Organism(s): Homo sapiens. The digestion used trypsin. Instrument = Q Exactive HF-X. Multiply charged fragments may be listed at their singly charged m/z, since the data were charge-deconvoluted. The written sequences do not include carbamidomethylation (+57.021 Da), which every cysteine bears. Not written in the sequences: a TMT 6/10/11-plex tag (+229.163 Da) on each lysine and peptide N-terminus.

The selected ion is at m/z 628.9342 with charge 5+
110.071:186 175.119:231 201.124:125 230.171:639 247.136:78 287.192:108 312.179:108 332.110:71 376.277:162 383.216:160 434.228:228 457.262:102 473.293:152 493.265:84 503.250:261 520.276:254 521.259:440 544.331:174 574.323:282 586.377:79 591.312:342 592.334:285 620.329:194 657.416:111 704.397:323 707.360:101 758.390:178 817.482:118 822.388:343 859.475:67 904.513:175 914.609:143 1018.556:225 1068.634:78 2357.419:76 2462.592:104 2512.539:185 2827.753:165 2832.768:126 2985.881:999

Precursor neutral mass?
It is 3139.635 Da, since (m/z − 1.00728) × 5 gives that value.

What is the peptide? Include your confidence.
#1 GM[+15.9949]SVSDLADKLSTDDLNSLIAHAHR 0.99

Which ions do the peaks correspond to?
110.071: H immonium
175.119: y1
201.124: int(LS)
230.171: whole tag
287.192: b1
312.179: y2
332.110: int(TDD)
383.216: y3
434.228: b2
457.262: b3-64
473.293: int(DK)
493.265: a3
503.250: b3-18
520.276: y4
521.259: b3
544.331: int(ADK)
586.377: int(DKL)
591.312: y5
592.334: a4
620.329: b4
657.416: int(LADK)
704.397: y6
707.360: b5
758.390: b6-64
817.482: y7
822.388: b6
904.513: y8
1018.556: y9

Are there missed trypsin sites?
Yes; the enzyme missed 1, after K10.

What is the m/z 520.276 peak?
At m/z 520.276: y4, corresponding to the last 4 residues (HAHR), charge 1+.